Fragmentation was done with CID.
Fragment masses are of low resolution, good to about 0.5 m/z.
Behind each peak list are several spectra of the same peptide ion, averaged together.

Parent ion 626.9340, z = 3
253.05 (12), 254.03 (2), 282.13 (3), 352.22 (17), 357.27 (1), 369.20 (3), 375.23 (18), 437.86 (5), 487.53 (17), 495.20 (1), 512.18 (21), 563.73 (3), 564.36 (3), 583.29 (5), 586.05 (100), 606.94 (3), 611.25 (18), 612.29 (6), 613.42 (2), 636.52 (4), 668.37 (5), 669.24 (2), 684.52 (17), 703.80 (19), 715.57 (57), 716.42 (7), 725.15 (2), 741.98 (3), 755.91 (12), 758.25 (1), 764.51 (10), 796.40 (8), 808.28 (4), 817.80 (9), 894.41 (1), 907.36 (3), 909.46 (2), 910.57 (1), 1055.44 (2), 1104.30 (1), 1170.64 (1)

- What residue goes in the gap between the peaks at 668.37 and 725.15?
  The observed gap, 56.78, agrees with the residue mass of glycine (G), 57.02.

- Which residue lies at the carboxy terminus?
  Lysine (K).

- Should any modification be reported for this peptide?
  Yes, the peptide is modified: cyclised carbamidomethylation on C1, carbamidomethylation on C4 and phosphorylation on T8.

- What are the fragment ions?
  y3+ +IDK at 375.23; y7++ at 437.86; y8++ +V at 487.53; y12++ at 684.52; y13++ +C[Carbamidomethyl] at 764.51; b3+ +C[Pyro-carbamidomethyl]HA at 352.22; b4+ +C[Carbamidomethyl] at 512.18; b5+ +V at 611.25; b6+ +G at 668.37; b7+ +G at 725.15; y11-H3PO4+ at 1170.64; y11-H3PO4++ at 586.05; y13-H3PO4++ at 715.57; b8-H3PO4+ at 808.28; b9-H3PO4+ at 907.36; b13-H3PO4++ at 703.80; b15-H3PO4++ at 817.80; a2+ at 253.05; a5+ at 583.29; b5+ isotope at 612.29; b6+ isotope at 669.24

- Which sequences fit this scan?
  * C[Pyro-carbamidomethyl]HAC[Carbamidomethyl]VGGT[Phospho]VVREDIDK (0.99)

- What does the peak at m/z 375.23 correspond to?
  At m/z 375.23 the ion is y3+, which denotes the last 3 residues (IDK), charge 1+.